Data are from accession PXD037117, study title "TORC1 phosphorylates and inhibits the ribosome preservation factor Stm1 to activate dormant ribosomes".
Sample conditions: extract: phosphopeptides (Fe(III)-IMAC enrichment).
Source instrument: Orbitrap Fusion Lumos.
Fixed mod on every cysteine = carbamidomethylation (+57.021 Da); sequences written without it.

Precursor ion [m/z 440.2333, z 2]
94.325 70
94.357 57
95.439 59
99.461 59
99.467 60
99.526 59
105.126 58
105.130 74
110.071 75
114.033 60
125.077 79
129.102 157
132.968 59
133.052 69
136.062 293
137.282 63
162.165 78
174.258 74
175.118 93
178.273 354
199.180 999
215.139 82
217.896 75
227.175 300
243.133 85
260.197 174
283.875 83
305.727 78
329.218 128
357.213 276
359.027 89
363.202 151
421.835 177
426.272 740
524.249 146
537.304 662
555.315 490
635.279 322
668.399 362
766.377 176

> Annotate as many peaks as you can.
524.249 -> y4 | 766.377 -> y6 +IE | 227.175 -> b2 +LI | 129.102 -> y1-H2O | 426.272 -> y4-H3PO4 | 555.315 -> y5-H3PO4 | 635.279 -> y5-H2O | 668.399 -> y6-H3PO4 | 199.180 -> a2 | 215.139 -> IE-CO internal | 243.133 -> IE internal

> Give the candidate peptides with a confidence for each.
* LIEIS(ph)PK (prob. 0.99)